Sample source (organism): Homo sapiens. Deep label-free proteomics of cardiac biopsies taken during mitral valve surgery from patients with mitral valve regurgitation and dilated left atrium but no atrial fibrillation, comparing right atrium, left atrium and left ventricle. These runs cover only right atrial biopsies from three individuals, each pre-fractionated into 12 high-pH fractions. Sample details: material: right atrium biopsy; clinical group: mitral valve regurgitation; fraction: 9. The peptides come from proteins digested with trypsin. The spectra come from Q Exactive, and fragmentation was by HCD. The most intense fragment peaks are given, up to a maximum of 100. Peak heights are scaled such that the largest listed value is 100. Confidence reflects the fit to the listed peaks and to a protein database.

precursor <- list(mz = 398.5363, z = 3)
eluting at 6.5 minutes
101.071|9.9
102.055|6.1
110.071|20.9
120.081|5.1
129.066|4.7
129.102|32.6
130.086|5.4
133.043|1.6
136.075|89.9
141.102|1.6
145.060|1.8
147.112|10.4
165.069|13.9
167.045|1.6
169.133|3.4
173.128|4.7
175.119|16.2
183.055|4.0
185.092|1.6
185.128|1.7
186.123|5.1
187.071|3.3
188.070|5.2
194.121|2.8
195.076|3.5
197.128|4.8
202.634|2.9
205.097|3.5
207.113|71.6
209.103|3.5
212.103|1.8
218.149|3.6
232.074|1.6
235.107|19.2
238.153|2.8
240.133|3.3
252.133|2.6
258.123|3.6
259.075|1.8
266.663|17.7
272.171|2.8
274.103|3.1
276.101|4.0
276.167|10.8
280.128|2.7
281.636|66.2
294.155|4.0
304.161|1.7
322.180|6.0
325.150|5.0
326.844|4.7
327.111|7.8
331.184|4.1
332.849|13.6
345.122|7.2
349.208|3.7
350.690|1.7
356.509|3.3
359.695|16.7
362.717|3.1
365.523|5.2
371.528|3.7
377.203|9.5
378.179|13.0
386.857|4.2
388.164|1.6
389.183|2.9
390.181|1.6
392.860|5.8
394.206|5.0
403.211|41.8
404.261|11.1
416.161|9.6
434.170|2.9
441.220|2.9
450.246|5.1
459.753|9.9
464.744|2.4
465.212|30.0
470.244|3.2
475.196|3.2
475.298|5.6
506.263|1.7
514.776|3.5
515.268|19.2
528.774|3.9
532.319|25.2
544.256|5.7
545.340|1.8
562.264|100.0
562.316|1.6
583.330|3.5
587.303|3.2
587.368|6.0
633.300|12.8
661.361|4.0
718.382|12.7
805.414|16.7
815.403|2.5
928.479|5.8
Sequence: M(ox)QLSGEGAKTR
P(correct): 99%
Mods: oxidation on M1
Formula: C47H84N16O18S
Monoisotopic mass: 1192.5870 Da
Error: +0.0 ppm
Intensity explained: 29%
Backbone bonds with an ion: 9 of 10
Source protein: Mitochondrial 2-oxoglutarate/malate carrier protein (SLC25A11, Q02978)
Location: 49-59
Species: Homo sapiens
Order not fixed by the main ion series: M1-Q2
Annotated peaks:
mz,ion
175.119,y1
276.167,y2
404.261,y3
202.634,y3^2
475.298,y4
238.153,y4^2
532.319,y5
266.663,y5^2
661.361,y6
331.184,y6^2
718.382,y7
359.695,y7^2
805.414,y8
403.211,y8^2
459.753,y9^2
276.101,b2
389.183,b3
194.121,y3-NH3^2
322.180,y6-H2O^2
350.690,y7-H2O^2
394.206,y8-H2O^2
514.776,y10-H2O^2
515.268,y10-NH3^2
212.103,b2-CH4SO
259.075,b2-NH3
377.203,p-CH4SO^3
392.860,p-NH3^3
274.103,SGE internal
101.071,immonium Q
102.055,immonium E